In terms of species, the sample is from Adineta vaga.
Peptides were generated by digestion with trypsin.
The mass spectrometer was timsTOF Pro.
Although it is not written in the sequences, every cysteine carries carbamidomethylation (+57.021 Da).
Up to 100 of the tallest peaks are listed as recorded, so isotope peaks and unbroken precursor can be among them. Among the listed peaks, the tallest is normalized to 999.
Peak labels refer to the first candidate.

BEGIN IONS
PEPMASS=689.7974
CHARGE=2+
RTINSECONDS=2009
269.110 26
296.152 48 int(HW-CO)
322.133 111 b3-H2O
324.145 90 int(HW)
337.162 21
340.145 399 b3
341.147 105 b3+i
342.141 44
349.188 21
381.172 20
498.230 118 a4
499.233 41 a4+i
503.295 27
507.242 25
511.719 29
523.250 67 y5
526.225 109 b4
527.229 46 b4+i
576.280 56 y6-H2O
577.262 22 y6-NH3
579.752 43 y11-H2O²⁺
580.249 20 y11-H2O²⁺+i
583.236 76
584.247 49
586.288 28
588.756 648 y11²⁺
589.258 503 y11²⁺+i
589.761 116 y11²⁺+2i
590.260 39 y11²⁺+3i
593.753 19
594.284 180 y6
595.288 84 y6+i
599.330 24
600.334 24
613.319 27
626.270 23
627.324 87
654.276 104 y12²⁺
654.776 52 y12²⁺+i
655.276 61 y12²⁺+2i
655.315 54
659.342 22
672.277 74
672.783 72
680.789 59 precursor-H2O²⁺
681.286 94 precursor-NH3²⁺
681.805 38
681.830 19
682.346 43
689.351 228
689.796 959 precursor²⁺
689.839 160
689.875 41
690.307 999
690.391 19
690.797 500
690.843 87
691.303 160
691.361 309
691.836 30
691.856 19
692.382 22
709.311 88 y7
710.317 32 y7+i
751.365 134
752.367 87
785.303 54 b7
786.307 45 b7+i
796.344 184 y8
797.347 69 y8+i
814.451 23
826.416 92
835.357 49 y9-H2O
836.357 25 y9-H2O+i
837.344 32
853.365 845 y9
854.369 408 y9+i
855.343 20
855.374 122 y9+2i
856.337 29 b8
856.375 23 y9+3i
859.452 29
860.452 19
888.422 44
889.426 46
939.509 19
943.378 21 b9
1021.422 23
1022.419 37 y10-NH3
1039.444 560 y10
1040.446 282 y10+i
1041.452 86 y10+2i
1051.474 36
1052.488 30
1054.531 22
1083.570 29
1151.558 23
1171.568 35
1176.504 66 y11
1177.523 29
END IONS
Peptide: AMHWGSDASSSSR
Est. probability: 99%
PTMs: none; Formula: C55H83N19O21S; Monoisotopic mass: 1377.5732 Da; Error: +5.1 ppm; Intensity explained: 63%